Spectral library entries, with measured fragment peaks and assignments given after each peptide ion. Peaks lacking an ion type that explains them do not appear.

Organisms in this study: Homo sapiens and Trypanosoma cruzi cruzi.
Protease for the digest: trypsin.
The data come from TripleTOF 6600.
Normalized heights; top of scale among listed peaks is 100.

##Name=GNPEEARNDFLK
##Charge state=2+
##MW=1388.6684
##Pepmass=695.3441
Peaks
129.102 = 43 = y_1-H2O
147.114 = 60 = y_1
172.071 = 14 = b_2
407.265 = 14 = y_3
863.483 = 21 = y_7
983.426 = 54 = b_9
992.515 = 25 = y_8
1130.482 = 46 = b_10
1218.606 = 65 = y_10
1243.581 = 100 = b_11
Confidence: almost certain

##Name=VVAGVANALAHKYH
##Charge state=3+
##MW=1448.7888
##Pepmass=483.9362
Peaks
110.071 = 5 = H immonium
156.078 = 17 = y_1
171.149 = 69 = a_2
199.143 = 30 = b_2
228.134 = 12 = int. VAG
270.177 = 4 = b_3
319.139 = 8 = y_2
337.200 = 2 = int. AHK
429.227 = 3 = y_3-H2O
447.237 = 10 = y_3
500.261 = 5 = int. AHKY
584.301 = 11 = y_4
655.329 = 16 = y_5
768.419 = 10 = y_6
839.450 = 14 = y_7
953.498 = 4 = y_8
1024.533 = 20 = y_9
1180.633 = 21 = y_11
1234.629 = 8 = y_12-NH3
1251.666 = 100 = y_12
1350.726 = 5 = y_13
Confidence: almost certain

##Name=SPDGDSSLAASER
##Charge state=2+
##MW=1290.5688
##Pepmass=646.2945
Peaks
157.099 = 28 = a_2
175.118 = 17 = y_1
213.085 = 10 = int. PD
270.110 = 8 = int. PDG
300.121 = 23 = b_3
304.162 = 13 = y_2
357.139 = 10 = b_4
391.193 = 23 = y_3
462.228 = 25 = y_4
472.169 = 18 = b_5
533.265 = 46 = y_5
602.774 = 68 = y_12++
715.363 = 8 = y_7-H2O
733.376 = 15 = y_7
759.313 = 10 = b_8
802.392 = 10 = y_8-H2O
820.416 = 47 = y_8
935.449 = 35 = y_9
992.468 = 57 = y_10
1089.468 = 6 = y_11-H2O
1107.490 = 100 = y_11
Confidence: almost certain

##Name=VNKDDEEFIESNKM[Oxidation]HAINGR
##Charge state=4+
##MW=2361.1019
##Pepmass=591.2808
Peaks
102.054 = 27 = E immonium
120.082 = 100 = F immonium
215.116 = 33 = y_2-NH3
232.139 = 37 = y_2
346.183 = 16 = y_3
459.267 = 19 = y_4
530.300 = 16 = y_5
572.273 = 40 = b_5
667.365 = 35 = y_6
701.313 = 25 = b_6
812.340 = 19 = b_7-H2O
830.347 = 78 = b_7
959.417 = 24 = b_8-H2O
977.432 = 59 = b_8
1272.598 = 52 = y_11
Confidence: almost certain